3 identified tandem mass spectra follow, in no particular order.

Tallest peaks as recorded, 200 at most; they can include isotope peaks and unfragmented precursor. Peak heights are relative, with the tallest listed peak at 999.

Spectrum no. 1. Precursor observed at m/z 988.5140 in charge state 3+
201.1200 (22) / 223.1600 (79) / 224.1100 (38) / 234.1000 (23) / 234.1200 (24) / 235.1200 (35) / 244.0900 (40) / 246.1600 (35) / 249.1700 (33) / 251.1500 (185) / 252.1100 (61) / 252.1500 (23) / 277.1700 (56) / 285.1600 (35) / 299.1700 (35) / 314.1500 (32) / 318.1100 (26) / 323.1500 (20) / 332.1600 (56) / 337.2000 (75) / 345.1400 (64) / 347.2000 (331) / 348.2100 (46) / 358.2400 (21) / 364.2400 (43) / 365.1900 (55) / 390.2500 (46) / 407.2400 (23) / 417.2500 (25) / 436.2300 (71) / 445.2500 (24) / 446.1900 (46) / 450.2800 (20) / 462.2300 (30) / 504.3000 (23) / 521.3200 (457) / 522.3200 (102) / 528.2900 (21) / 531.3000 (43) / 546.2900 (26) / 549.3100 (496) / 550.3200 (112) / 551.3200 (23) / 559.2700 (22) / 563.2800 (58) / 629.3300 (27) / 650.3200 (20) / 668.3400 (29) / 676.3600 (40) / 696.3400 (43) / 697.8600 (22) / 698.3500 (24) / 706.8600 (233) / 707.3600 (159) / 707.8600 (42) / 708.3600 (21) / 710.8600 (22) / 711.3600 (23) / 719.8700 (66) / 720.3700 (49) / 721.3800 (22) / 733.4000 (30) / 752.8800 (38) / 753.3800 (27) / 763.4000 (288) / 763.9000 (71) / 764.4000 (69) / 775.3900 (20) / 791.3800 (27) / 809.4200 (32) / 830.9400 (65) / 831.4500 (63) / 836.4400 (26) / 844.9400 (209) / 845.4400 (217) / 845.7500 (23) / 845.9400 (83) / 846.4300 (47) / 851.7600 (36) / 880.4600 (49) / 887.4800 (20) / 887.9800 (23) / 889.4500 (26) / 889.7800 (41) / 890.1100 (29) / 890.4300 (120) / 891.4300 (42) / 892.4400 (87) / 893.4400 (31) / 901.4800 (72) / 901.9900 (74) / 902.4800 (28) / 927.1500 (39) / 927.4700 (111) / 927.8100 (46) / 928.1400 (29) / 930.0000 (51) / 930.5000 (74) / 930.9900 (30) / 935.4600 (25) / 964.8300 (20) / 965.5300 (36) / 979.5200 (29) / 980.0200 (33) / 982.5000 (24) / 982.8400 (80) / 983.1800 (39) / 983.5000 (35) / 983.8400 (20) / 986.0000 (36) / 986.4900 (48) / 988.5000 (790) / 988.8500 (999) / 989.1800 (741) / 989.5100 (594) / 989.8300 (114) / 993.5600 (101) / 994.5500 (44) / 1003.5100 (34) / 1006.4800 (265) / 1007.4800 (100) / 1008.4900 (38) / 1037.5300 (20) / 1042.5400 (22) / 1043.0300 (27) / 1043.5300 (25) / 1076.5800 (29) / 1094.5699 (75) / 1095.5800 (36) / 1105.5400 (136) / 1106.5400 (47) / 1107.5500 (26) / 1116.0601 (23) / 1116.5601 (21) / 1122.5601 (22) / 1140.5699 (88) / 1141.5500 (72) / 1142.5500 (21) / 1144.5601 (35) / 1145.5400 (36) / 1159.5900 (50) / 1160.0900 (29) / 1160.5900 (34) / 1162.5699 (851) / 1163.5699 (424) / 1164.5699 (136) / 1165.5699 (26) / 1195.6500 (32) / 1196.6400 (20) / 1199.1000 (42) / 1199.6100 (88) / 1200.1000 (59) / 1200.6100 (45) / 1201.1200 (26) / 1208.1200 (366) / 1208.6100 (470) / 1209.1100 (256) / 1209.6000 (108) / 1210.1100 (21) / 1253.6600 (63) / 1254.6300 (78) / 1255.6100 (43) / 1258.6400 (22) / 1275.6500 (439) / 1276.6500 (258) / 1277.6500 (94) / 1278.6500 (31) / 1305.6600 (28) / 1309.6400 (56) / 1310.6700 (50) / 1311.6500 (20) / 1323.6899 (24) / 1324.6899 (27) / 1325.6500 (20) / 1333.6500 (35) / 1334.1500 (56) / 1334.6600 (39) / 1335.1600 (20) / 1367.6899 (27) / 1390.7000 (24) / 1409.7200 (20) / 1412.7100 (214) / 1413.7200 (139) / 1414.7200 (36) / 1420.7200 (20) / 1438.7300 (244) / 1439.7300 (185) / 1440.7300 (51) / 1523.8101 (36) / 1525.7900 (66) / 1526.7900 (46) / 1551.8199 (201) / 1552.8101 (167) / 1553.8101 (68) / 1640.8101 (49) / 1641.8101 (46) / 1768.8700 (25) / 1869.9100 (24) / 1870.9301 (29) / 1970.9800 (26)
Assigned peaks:
ion	m/z
y2 +AR	246.1600
y3 +T	347.2000
y4 +D	462.2300
y5 +T	563.2800
y6 +L	676.3600
y7 +S	763.4000
y8 +E	892.4400
y9 +N	1006.4800
y10 +V	1105.5400
y11 +G	1162.5699
y12 +L	1275.6500
y13 +H	1412.7100
y13^2	706.8600
y14 +I	1525.7900
y15 +D	1640.8101
y16 +Q	1768.8700
y17 +T	1869.9100
y17^2	935.4600
y18 +T	1970.9800
y18^2	986.0000
y19^2 +L	1042.5400
y20^2 +F	1116.0601
y21^2 +S	1159.5900
y22^2 +P	1208.1200
y25^2 +GGH	1333.6500
y27^3 +LL	964.8300
b6	549.3100
b8 +PS	733.4000
b9 +F	880.4600
b10 +L	993.5600
b12 +TT	1195.6500
b13 +Q	1323.6899
b14 +D	1438.7300
b14^2	719.8700
b15 +I	1551.8199
b16^2 +H	844.9400
b17^2 +L	901.4800
b18^2 +G	930.0000
b19^2 +V	979.5200
y11-H2O	1144.5601
y11-NH3	1145.5400
y12-NH3	1258.6400
y12-H2O^2	629.3300
y13-H2O^2	697.8600
y13-NH3^2	698.3500
y22-H2O^2	1199.1000
y22-NH3^2	1199.6100
b6-H2O	531.3000
b11-H2O	1076.5800
b14-H2O	1420.7200
b14-H2O^2	710.8600
b14-NH3^2	711.3600
b16-NH3^2	836.4400
a6	521.3200
prec-H2O^3	982.5000
prec-NH3^3	982.8400
int(HP)	235.1200
int(IH)	251.1500
int(GGH)	252.1100
int(PSF-H2O)	314.1500
int(PSF)	332.1600
int(TQD)	345.1400
int(LGGH)	365.1900
int(HLGV)	407.2400
int(TTQD)	446.1900
int(PSFLT)	546.2900
a6 iso1	522.3200
y13^2 iso1	707.3600
y13^2 iso2	707.8600
y13^2 iso3	708.3600
b14^2 iso1	720.3700
y7 iso1	764.4000
b16^2 iso1	845.4400
b16^2 iso2	845.9400
y8 iso1	893.4400
b18^2 iso1	930.5000
b19^2 iso1	980.0200
prec-NH3^3 iso1	983.1800
y9 iso1	1007.4800
y9 iso2	1008.4900
y10 iso1	1106.5400
y10 iso2	1107.5500
y20^2 iso1	1116.5601
y21^2 iso1	1160.0900
y21^2 iso2	1160.5900
y11 iso1	1163.5699
y11 iso2	1164.5699
y11 iso3	1165.5699
y12 iso1	1276.6500
y12 iso2	1277.6500
y12 iso3	1278.6500
b13 iso1	1324.6899
y25^2 iso1	1334.1500
y25^2 iso2	1334.6600
y25^2 iso3	1335.1600
y13 iso1	1413.7200
y13 iso2	1414.7200
b14 iso1	1439.7300
b14 iso2	1440.7300
y14 iso1	1526.7900
b15 iso1	1552.8101
b15 iso2	1553.8101
y15 iso1	1641.8101
What it could be:
  ALLGGHPSFLTTQDIHLGVNESLTDTAR (confident)
Matched intensity: 57%
Protein: Ornithine transcarbamylase, mitochondrial (Otc, P00481)
Neutral mass: 2962.520 Da
Cleavage: one end was not made by the enzyme
Residues the ladder does not order: G4-H6, A27-R28

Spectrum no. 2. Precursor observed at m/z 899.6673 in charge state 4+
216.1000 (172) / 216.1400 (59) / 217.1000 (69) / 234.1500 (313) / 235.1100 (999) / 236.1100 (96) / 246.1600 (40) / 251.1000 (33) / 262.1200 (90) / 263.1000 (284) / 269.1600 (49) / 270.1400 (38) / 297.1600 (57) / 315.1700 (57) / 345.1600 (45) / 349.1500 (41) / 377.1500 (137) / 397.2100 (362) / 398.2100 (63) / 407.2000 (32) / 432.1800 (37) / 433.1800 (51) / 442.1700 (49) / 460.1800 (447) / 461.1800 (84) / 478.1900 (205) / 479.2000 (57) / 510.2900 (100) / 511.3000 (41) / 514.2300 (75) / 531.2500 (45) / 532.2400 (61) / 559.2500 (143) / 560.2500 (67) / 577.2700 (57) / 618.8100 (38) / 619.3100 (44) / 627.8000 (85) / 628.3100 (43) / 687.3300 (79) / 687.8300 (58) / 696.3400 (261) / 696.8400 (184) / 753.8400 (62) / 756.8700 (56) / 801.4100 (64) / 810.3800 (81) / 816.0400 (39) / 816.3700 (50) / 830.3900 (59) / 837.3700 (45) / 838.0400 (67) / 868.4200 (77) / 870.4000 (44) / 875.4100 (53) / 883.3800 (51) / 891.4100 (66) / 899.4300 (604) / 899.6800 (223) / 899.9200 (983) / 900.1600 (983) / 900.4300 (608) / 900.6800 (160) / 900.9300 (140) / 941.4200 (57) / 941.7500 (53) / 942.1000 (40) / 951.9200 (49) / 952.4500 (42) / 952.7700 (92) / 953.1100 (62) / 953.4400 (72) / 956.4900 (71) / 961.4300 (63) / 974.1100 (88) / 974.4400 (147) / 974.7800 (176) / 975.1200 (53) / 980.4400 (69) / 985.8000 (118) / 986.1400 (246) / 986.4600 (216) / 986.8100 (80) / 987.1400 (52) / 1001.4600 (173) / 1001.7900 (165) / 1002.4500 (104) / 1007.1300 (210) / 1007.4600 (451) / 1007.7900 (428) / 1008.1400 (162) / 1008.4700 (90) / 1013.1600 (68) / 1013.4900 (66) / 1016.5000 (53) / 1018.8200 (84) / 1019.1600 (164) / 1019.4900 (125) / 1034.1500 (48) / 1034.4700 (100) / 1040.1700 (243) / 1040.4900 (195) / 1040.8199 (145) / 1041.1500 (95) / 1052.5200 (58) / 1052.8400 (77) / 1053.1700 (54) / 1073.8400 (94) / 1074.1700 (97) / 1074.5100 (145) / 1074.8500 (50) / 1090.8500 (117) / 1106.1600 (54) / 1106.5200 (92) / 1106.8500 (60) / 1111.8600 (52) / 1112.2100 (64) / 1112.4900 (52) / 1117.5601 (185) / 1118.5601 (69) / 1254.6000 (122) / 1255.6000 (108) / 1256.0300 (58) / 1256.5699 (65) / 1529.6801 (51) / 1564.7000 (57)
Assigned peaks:
ion	m/z
y3 +YSK	397.2100
y4 +I	510.2900
y6 +YQ	801.4100
y8 +NT	1016.5000
y9 +T	1117.5601
y10 +H	1254.6000
y10^2	627.8000
y11^2 +H	696.3400
y12^2 +D	753.8400
y13^2 +L	810.3800
y17^2	1034.4700
y24^3	974.1100
y25^3 +V	1007.1300
y26^3 +V	1040.1700
y27^3 +T	1073.8400
y28^3 +N	1111.8600
b2 +DF	263.1000
b3 +N	377.1500
b4 +T	478.1900
b5 +V	577.2700
y10-H2O^2	618.8100
y11-H2O^2	687.3300
y16-H2O^2	951.9200
y17-CH4SO^2	1002.4500
b4-H2O	460.1800
b5-H2O	559.2500
b17-NH3^2	980.4400
a2	235.1100
a3	349.1500
int(YS)	251.1000
int(FN)	262.1200
y3 iso1	398.2100
b4-H2O iso1	461.1800
b5-H2O iso1	560.2500
y10-H2O^2 iso1	619.3100
y11-H2O^2 iso1	687.8300
y11^2 iso1	696.8400
y24^3 iso1	974.4400
y24^3 iso2	974.7800
y24^3 iso3	975.1200
y25^3 iso1	1007.4600
y25^3 iso2	1007.7900
y27^3 iso1	1074.1700
y27^3 iso2	1074.5100
y27^3 iso3	1074.8500
y9 iso1	1118.5601
y10 iso1	1255.6000
What it could be:
  DFNTVVVRPQEQDM(ox)ADDLDHHTNTYQIYSK (probable)
  DFNTVVVRP(ox)QEQDMADDLDHHTNTYQIYSK (unlikely)
Matched intensity: 43%
Protein: Glycine N-acyltransferase-like protein (Glyatl1, B1H250)
Neutral mass: 3594.640 Da
Cleavage: one end was not made by the enzyme
Residues the ladder does not order: D1-F2, V7-D13, M14-D17, N23-T24, Y25-Q26, Y28-K30

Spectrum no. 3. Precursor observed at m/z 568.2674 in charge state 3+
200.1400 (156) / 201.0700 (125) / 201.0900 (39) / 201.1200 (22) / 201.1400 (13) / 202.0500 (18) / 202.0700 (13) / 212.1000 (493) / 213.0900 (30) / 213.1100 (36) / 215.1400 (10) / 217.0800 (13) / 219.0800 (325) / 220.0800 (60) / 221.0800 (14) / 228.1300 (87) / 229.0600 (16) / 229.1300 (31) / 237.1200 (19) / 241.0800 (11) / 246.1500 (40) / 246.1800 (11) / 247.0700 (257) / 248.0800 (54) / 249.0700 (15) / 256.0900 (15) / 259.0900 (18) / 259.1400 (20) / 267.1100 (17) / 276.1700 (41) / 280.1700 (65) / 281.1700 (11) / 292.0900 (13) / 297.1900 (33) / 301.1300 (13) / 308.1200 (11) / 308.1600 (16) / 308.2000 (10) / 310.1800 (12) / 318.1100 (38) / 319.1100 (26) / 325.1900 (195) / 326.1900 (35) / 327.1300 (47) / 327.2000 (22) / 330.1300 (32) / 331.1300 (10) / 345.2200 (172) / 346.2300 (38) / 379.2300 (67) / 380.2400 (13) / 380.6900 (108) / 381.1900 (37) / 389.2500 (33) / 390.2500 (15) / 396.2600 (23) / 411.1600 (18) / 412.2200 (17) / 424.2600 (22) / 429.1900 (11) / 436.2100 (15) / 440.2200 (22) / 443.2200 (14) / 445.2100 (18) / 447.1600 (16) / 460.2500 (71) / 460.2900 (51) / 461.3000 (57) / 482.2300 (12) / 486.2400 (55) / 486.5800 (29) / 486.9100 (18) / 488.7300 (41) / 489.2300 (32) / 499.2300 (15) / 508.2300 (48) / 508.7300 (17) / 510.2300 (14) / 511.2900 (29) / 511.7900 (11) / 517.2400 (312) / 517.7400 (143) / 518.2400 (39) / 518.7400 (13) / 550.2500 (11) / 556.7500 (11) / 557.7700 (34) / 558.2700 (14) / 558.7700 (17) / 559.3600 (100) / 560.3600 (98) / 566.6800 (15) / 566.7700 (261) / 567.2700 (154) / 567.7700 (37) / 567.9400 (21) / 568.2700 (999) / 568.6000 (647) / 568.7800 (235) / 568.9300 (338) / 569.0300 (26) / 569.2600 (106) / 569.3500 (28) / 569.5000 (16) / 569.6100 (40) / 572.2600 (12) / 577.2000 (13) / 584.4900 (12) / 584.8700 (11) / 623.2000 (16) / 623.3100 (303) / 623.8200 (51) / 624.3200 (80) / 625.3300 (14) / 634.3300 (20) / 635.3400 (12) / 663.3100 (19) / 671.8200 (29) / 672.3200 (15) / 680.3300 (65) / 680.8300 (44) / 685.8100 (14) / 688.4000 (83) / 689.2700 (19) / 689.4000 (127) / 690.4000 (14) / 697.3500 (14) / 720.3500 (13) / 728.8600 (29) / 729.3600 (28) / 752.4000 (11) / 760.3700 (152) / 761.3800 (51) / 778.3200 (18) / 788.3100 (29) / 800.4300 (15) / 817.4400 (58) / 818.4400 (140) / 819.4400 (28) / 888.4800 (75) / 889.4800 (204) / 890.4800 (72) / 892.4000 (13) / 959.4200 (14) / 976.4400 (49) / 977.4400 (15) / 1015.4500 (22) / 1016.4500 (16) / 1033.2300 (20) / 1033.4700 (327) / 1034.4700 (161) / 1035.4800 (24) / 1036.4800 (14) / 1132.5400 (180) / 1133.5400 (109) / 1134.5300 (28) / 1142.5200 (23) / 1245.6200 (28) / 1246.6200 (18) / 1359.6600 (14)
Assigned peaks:
ion	m/z
y3 +VAR	345.2200
y4 +D	460.2500
y5 +Y	623.3100
y6 +H	760.3700
y6^2	380.6900
y7^2 +E	445.2100
y8 +S	976.4400
y8^2	488.7300
y9 +G	1033.4700
y9^2	517.2400
y10 +V	1132.5400
y11 +I	1245.6200
y12 +N	1359.6600
y12^2	680.3300
y13^2 +P	728.8600
y13^3	486.2400
b2 +MD	247.0700
y2-NH3	229.1300
y4-NH3	443.2200
y7-H2O^2	436.2100
y8-NH3	959.4200
y9-H2O	1015.4500
y9-H2O^2	508.2300
y10-H2O^2	557.7700
y12-NH3^2	671.8200
y13-NH3^2	720.3500
b2-H2O	229.0600
a2	219.0800
int(PN)	212.1000
int(SE)	217.0800
int(EH)	267.1100
int(HY)	301.1300
int(DPN)	327.1300
int(NIV)	327.2000
int(GSEH)	411.1600
y6^2 iso1	381.1900
y8^2 iso1	489.2300
y9-H2O^2 iso1	508.7300
y9^2 iso1	517.7400
y9^2 iso2	518.2400
y9^2 iso3	518.7400
y10-H2O^2 iso1	558.2700
y10-H2O^2 iso2	558.7700
y12-NH3^2 iso1	672.3200
y12^2 iso1	680.8300
y13^2 iso1	729.3600
y6 iso1	761.3800
y8 iso1	977.4400
y9-H2O iso1	1016.4500
y9 iso1	1034.4700
y9 iso2	1035.4800
y9 iso3	1036.4800
y10 iso1	1133.5400
y11 iso1	1246.6200
What it could be:
  MDPNIVGSEHYDVAR (confident)
Matched intensity: 40%
Neutral mass: 1701.780 Da
Cleavage: one end was not made by the enzyme
Residues the ladder does not order: M1-D2, V13-R15

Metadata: Sample species: Rattus norvegicus. The study compares the hepatotoxicity of 3-n-butylphthalide and its major metabolites in primary human and rat hepatocytes, and maps covalent protein adducts formed by the reactive metabolite 3-OH-NBP. It also tests whether glutathione or N-acetylcysteine reduces these adducts. The single deposited run appears to be a control sample from rat hepatocytes. The digestion used trypsin. Spectra from Q Exactive HF-X.